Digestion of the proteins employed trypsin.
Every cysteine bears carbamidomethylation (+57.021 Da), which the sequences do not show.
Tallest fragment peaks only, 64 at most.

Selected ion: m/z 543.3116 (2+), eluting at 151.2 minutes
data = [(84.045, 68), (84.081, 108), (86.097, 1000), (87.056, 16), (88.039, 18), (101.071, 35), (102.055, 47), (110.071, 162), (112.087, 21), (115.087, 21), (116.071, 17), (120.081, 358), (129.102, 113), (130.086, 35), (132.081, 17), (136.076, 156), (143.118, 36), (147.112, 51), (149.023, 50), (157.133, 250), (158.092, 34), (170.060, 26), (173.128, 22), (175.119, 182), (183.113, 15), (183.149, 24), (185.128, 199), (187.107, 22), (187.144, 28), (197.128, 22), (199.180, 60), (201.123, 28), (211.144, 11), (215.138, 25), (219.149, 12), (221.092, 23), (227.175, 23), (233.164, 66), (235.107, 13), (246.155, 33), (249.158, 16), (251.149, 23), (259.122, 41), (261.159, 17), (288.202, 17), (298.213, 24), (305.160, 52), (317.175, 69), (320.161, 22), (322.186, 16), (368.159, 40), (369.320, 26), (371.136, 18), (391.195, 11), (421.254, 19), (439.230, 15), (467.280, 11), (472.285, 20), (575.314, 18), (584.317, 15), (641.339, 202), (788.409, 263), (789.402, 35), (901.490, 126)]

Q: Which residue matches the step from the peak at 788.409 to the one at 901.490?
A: The match is leucine or isoleucine (L/I): gap 113.081, residue mass 113.084.

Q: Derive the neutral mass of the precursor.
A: The m/z less the proton mass (1.00728), all multiplied by 2, is 1084.609 Da.

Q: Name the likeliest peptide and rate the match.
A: {"ALLFGYVFR": "99%"}

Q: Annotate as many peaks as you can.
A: y1 175.119 | y2 322.186 | y3 421.254 | y4 584.317 | y5 641.339 | y6 788.409 | y7 901.490 | b2 185.128 | b3 298.213 | y1-NH3 158.092 | y2-NH3 305.160 | a2 157.133 | int. LL-CO 199.180 | int. GY 221.092 | int. LL 227.175 | int. LF-CO 233.164 | int. LF 261.159 | int. GYV 320.161 | int. FGY 368.159 | immonium L/I 86.097 | immonium R-NH3 112.087 | immonium F 120.081 | immonium Y 136.076

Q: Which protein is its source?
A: Pentatricopeptide repeat-containing protein (A0A3Q0KQE9), residues 438 to 446 (other genes whose proteins hold it: 1).

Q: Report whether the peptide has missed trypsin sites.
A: Missed sites: 0.